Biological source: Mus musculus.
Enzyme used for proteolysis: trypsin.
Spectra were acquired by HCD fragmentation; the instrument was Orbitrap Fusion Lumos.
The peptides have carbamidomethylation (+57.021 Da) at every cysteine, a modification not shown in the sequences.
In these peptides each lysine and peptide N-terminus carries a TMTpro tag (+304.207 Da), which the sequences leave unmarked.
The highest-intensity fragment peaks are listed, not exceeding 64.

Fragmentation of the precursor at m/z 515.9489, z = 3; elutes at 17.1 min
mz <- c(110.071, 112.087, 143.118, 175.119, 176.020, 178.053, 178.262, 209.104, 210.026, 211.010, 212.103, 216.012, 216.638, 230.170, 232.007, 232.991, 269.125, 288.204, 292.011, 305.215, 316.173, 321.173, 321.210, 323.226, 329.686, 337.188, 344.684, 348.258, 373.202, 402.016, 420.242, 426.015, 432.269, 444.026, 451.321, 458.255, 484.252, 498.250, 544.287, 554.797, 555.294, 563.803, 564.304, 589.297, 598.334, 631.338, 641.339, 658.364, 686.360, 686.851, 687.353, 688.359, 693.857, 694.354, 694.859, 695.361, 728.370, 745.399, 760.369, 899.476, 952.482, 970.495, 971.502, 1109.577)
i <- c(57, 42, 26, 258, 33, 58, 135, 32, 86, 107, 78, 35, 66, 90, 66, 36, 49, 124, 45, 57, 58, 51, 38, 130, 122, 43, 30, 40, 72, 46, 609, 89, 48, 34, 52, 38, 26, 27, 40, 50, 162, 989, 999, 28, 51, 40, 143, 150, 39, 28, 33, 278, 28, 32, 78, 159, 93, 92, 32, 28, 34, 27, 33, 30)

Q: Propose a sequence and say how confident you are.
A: DPNGLSPETRR
Confidence in the match: 99%

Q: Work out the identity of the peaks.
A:
| m/z | ion |
|---|---|
| 112.09 | imm(R-NH3) |
| 175.12 | y1 |
| 212.10 | int(PN) |
| 216.64 | y3++ |
| 269.13 | int(PNG) |
| 305.22 | intact tag |
| 321.17 | y5-NH3++ |
| 329.69 | y5++ |
| 373.20 | y6++ |
| 420.24 | b1 |
| 432.27 | y3 |
| 458.26 | y8++ |
| 484.25 | int(PETR) |
| 544.29 | y4-NH3 |
| 554.80 | y10-H2O++ |
| 555.29 | y10-NH3++ |
| 563.80 | y10++ |
| 564.30 | y10++ iso1 |
| 631.34 | b3 |
| 641.34 | y5-NH3 |
| 658.36 | y5 |
| 686.36 | b10++ |
| 688.36 | b4 |
| 728.37 | y6-NH3 |
| 745.40 | y6 |
| 1109.58 | y10-NH3 |